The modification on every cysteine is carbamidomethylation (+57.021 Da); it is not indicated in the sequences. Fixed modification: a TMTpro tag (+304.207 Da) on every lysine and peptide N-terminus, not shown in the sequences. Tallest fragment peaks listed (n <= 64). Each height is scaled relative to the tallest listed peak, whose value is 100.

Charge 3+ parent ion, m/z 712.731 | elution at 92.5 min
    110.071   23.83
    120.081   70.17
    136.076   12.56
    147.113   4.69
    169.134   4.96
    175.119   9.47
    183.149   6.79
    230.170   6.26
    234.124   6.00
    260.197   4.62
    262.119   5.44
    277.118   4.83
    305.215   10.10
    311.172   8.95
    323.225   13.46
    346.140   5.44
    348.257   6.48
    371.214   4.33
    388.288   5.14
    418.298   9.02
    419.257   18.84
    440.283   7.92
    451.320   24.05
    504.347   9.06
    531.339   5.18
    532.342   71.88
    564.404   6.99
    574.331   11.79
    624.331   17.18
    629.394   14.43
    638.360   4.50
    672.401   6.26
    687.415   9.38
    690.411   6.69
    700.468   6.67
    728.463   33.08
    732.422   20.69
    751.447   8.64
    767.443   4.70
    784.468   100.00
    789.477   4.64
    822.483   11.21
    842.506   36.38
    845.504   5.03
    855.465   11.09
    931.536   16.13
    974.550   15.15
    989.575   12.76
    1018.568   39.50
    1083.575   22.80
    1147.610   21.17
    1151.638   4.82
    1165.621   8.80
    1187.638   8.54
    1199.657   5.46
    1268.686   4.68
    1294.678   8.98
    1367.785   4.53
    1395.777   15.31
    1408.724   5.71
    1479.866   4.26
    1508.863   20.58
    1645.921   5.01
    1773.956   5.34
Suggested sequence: NLPVNFESFPLTQVAR
Estimated probability: 0.99
Chemical formula: C92[13C]7H155N23[15N]2O27
Explained intensity: 60%
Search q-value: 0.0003
Protein match: Double-stranded RNA-binding protein Staufen homolog 1 (Stau1, Q9ET50)
Location: 109-124
Neutral mass: 2135.171 Da
Order taken from the database: T12-A15
Explained peaks:
- 175.119: y1
- 574.331: y5
- 687.415: y6
- 784.468: y7
- 931.536: y8
- 1018.568: y9
- 1147.610: y10
- 1294.678: y11
- 1408.724: y12
- 419.257: b1
- 532.342: b2
- 629.394: b3
- 728.463: b4
- 842.506: b5
- 989.575: b6
- 767.443: y7-17
- 1187.638: b8-18
- 1773.956: b13-18
- 504.347: a2
- 700.468: a4
- 234.124: internal NF-28
- 262.119: internal NF
- 277.118: internal FE
- 311.172: internal PVN
- 120.081: imm. F
- 305.215: tag ion

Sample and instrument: The sample was prepared from Rattus norvegicus. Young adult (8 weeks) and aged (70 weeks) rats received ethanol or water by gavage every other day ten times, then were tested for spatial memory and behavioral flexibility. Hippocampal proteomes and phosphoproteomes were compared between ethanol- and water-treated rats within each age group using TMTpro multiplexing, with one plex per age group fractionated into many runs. Recorded for this sample: material: hippocampus; time: aged (70 weeks old at start); tmt mix: ethanol gavage and water gavage rats; fraction: 13. Enzyme: trypsin. The experiment used Q Exactive HF as its mass spectrometer.